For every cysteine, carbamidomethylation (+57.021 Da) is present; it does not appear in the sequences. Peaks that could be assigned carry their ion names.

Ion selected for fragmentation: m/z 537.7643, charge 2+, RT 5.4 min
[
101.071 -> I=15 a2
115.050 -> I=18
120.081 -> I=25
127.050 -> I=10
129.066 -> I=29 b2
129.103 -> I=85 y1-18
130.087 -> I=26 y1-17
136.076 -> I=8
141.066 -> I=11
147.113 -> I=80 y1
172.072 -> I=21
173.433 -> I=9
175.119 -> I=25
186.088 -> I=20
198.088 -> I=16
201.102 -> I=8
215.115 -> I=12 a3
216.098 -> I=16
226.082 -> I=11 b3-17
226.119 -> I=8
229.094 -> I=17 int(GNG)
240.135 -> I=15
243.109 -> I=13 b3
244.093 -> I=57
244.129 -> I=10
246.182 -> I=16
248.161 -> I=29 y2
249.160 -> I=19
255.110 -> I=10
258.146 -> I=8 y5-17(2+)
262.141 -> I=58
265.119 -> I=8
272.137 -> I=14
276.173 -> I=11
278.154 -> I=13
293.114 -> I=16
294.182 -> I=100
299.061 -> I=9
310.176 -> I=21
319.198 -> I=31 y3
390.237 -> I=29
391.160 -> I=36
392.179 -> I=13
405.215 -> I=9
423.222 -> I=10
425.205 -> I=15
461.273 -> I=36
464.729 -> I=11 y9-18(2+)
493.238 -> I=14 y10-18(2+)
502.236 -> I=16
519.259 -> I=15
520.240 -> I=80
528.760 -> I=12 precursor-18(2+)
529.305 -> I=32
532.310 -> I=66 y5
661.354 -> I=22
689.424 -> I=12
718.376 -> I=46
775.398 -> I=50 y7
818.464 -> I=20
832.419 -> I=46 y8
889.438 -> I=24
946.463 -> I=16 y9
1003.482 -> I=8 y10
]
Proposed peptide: AGNGDQRGATK
Certainty: 90%
Modifications: none | Molecular formula: C41H71N17O17 | Calculated mass: 1073.5214 Da | Precursor error: -6.8 ppm | Explained intensity: 37% | Bonds covered: 8 of 10 | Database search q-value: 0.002 | Precursor neutral mass: 1073.514 Da | Residues whose order the peaks leave open: D5-Q6, R7-G8

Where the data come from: Biological source: Arabidopsis thaliana. Recorded for this sample: strain: T87 cell line; material: cultured cells; genotype: stably expressing 3xFLAG-10xHis-NRPE1 and GFP; extract: anti-FLAG affinity purified Pol V complex; medium: JPL3 medium. Proteins were proteolysed with trypsin. The instrument in this experiment was Q Exactive; ions were fragmented by HCD.